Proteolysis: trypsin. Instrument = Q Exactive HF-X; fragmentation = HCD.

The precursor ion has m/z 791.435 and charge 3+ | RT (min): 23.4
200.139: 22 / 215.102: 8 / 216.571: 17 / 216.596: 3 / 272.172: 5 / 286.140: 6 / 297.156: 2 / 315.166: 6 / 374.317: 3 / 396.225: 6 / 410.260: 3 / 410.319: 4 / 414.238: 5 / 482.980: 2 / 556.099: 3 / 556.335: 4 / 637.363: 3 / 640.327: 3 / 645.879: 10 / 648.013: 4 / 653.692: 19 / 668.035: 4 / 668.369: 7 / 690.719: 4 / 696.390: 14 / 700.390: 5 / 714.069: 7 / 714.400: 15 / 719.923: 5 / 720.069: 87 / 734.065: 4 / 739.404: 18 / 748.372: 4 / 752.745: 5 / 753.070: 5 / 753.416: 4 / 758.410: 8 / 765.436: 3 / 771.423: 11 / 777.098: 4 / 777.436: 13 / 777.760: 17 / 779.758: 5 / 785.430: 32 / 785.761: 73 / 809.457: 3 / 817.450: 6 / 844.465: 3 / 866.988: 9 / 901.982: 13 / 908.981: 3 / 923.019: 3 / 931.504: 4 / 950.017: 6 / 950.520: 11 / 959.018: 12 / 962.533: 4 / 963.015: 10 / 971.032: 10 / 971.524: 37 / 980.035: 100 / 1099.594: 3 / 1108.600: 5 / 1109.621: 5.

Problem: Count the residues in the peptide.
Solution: 20 residues long.

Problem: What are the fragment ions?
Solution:
980.035 → y_16 2+
720.069 → y_18 3+
785.761 → precursor-NH3 3+
971.524 → y_16-NH3 2+
785.430 → precursor-H2O 3+
200.139 → int. AK
739.404 → b_7
696.390 → y_17 3+
645.879 → y_10 2+
971.032 → y_16-H2O 2+
866.988 → y_14 2+
215.102 → b_2
758.410 → y_19 3+
817.450 → y_13 2+
286.140 → b_3
396.225 → b_4-H2O
315.166 → int. DAK
414.238 → b_4
272.172 → y_2
556.335 → y_4
931.504 → y_15 2+
753.416 → y_12 2+
637.363 → y_10-NH3 2+
908.981 → b_16 2+
1099.594 → b_19 2+
410.260 → y_3-H2O
844.465 → b_15 2+
640.327 → b_6

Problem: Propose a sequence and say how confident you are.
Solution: VDAKPEVQSQPPRVREQRPR, 99%